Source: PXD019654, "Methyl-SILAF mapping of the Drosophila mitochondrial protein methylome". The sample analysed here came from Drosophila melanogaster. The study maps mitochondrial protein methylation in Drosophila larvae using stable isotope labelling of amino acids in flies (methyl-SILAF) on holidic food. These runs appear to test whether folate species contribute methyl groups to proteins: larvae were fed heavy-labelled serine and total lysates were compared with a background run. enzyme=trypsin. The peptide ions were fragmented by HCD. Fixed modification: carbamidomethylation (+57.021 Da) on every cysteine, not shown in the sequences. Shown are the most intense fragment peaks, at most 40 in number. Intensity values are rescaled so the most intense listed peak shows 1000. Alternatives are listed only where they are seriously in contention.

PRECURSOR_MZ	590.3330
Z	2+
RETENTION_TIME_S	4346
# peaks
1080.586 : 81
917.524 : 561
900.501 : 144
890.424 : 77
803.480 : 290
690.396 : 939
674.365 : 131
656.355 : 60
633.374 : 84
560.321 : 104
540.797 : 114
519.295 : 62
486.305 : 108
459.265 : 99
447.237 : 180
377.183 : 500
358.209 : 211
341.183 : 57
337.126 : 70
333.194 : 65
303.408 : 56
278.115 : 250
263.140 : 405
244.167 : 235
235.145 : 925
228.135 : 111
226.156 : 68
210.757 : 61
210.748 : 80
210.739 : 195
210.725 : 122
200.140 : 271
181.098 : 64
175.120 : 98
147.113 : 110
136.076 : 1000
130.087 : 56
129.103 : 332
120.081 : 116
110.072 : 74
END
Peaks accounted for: 147.113 [y1+ +K], 244.167 [y2+ +P], 358.209 [y3+ +N], 486.305 [y4+ +K], 633.374 [y5+ +F], 690.396 [y6+ +G], 803.480 [y7+ +I], 917.524 [y8+ +N], 459.265 [y8++], 1080.586 [y9+ +Y], 540.797 [y9++], 263.140 [b2+ +VY], 377.183 [b3+ +N], 129.103 [y1-H2O+], 130.087 [y1-NH3+], 226.156 [y2-H2O+], 341.183 [y3-NH3+], 900.501 [y8-NH3+], 235.145 [a2+], 200.140 [internal-NI-CO], 228.135 [internal-NI], 278.115 [internal-YN], 333.194 [internal-GFK], 447.237 [internal-GFKN], 120.081 [imm. F], 136.076 [imm. Y]
Suggested sequence: VYNIGFKNPK (0.99)
Modified residues: none
Elemental formula: C56H86N14O14
Intensity explained: 85%
Cleavages seen: 9 of 9
Organism: Drosophila melanogaster
Measured neutral mass: 1178.651 Da